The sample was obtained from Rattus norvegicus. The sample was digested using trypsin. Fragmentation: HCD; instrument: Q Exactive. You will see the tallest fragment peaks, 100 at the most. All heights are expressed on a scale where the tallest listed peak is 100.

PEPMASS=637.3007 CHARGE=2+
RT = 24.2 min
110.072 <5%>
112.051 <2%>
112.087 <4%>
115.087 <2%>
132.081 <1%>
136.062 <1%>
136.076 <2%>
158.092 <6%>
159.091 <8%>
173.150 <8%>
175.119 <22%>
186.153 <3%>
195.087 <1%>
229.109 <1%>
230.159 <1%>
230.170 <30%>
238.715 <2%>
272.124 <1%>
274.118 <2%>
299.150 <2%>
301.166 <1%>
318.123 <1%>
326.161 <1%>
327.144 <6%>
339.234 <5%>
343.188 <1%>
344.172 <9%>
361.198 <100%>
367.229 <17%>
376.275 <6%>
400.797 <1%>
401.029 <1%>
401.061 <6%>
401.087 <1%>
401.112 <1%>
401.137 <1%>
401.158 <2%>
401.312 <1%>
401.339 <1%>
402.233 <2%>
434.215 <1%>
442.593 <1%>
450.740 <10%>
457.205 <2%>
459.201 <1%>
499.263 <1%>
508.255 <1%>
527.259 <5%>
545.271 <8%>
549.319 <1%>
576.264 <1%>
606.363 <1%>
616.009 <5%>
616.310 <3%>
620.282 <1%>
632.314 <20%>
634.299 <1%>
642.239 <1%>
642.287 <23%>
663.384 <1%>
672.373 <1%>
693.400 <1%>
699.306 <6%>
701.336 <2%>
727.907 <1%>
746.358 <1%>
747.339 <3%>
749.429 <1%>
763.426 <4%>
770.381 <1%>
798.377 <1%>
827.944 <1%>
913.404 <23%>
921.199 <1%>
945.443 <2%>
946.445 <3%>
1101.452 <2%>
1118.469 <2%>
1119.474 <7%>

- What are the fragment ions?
  y(1) = 175.119, y(2) = 361.198, y(5) = 632.314, y(6) = 747.339, b(1) = 367.229, b(2) = 527.259, b(3) = 642.287, b(4) = 699.306, b(5) = 798.377, b(6) = 913.404, b(6)++ = 457.205, y(1)-NH3 = 158.092, y(2)-H2O = 343.188, y(2)-NH3 = 344.172, y(3)-NH3 = 459.201, a(1) = 339.234, a(2) = 499.263, a(5) = 770.381, int(N[Deamidated]GV) = 272.124, imm(H) = 110.072, imm(R-NH3) = 112.087, imm(W) = 159.091, cleaved tag = 230.170

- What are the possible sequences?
  [TMT6plex]-HC[Carbamidomethyl]N[Deamidated]GVDWR
Confidence: 99%

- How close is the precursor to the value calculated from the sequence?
  The error is -0.3 ppm, given a calculated m/z of 637.3009.

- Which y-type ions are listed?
  y1, y2, y5 and y6.

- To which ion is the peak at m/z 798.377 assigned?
  Assignment for m/z 798.377: b(5), i.e. the first 5 residues (HCNGV), charge 1+.

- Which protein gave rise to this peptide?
  Eukaryotic translation initiation factor 3 subunit D (Eif3d, Q6AYK8), residues 403 to 410 (other genes whose proteins hold it: 1).